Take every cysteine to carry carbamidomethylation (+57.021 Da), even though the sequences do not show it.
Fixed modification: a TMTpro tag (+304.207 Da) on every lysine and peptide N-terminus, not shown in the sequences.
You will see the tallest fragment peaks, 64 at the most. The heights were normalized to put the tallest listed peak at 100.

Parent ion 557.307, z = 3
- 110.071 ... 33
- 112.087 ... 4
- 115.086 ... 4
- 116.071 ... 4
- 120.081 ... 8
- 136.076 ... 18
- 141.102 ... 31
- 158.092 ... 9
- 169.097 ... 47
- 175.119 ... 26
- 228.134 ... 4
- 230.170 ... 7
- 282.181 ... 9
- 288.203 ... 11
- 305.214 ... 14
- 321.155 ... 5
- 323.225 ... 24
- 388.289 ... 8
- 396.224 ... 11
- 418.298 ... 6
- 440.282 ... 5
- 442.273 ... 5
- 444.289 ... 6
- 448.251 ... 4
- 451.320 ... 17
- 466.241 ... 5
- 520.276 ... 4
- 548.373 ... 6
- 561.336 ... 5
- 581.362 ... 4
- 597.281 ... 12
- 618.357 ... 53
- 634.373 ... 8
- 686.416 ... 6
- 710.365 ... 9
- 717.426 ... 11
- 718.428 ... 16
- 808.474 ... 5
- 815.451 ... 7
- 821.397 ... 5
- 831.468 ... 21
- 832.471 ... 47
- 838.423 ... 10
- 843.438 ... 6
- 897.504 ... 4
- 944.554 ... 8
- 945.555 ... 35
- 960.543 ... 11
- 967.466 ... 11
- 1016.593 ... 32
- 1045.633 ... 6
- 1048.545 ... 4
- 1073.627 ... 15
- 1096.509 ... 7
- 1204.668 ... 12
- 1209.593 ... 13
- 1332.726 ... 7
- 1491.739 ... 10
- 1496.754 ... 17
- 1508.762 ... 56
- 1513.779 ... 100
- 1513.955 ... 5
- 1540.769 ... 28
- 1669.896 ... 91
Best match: RLEEQLMQYR
Posterior probability: 99%
Mods: only the fixed ones; Formula: C66[13C]7H121N19[15N]2O21S; Monoisotopic mass: 1668.8942 Da; Explained intensity: 29%; Cleavages seen: 9 of 9; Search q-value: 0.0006; Protein's organism: Rattus norvegicus
Fragment annotation: 112.09 -> imm(R-NH3) | 136.08 -> imm(Y) | 158.09 -> y(1)-NH3 | 175.12 -> y(1) | 305.21 -> tag ion | 321.16 -> y(2)-NH3 | 466.24 -> y(3) | 597.28 -> y(4) | 686.42 -> b(3)-NH3 | 710.37 -> y(5) | 815.45 -> b(4)-NH3 | 821.40 -> y(6)-NH3 | 838.42 -> y(6) | 960.54 -> b(5) | 967.47 -> y(7) | 1045.63 -> a(6) | 1073.63 -> b(6) | 1096.51 -> y(8) | 1204.67 -> b(7) | 1209.59 -> y(9) | 1332.73 -> b(8) | 1669.90 -> precursor

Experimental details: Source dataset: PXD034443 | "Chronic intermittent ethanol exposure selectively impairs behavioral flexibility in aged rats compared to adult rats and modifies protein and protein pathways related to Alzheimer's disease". The sample is from Rattus norvegicus. The sample: material: hippocampus; time: young adult (8 weeks old at start); tmt mix: ethanol gavage and water gavage rats; fraction: 24. Digest: trypsin. Spectra from Q Exactive HF.